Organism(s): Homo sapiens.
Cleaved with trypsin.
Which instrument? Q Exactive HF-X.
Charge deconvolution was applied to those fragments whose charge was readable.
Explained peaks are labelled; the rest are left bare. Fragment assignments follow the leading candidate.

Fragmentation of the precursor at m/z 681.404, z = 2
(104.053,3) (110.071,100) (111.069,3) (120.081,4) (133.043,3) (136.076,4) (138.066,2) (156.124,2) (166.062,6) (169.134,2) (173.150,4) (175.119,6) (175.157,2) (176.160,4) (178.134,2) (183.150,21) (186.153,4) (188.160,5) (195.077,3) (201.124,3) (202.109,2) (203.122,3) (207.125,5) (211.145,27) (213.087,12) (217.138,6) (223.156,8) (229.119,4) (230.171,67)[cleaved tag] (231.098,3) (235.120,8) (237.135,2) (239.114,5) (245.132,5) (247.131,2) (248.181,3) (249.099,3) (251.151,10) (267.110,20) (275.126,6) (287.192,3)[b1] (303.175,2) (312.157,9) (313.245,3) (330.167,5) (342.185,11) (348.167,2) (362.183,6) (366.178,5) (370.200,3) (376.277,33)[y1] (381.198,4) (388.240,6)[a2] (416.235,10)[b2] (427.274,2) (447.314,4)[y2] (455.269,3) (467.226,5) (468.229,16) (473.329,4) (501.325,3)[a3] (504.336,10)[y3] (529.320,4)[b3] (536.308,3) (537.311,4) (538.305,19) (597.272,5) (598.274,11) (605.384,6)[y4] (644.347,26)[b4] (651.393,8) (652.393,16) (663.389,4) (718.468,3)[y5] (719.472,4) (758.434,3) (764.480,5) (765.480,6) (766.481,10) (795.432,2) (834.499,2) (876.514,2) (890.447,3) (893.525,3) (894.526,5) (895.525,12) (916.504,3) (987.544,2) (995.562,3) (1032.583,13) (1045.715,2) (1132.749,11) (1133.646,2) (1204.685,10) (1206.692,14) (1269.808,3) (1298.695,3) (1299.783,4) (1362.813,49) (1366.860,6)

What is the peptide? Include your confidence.
(tmt)-GELDLTGAK(tmt)
Match probability: 0.99